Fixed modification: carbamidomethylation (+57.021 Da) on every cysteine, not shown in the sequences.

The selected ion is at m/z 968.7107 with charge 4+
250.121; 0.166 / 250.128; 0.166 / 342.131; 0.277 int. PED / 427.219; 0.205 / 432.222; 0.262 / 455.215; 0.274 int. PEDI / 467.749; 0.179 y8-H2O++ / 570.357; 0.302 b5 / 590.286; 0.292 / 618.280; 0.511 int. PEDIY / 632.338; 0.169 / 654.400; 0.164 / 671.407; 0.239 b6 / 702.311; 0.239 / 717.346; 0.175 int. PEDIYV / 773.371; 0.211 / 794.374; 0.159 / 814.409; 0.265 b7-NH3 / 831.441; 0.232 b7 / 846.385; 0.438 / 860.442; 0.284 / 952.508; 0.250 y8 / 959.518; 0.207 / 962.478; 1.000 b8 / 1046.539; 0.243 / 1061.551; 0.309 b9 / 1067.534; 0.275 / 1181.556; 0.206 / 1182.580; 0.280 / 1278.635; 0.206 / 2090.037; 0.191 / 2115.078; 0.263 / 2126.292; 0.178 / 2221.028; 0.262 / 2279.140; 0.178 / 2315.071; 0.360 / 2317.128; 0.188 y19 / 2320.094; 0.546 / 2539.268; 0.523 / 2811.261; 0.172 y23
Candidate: KQVTLTCMVTDFMPEDIYVEW[Trp->Kynurenin]TNNGKTELNYK
Estimated probability: 30%

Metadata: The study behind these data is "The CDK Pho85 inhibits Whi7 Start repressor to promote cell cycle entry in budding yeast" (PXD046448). Origin (species): Saccharomyces cerevisiae. The sample: genotype: wild type. The digesting enzyme was trypsin.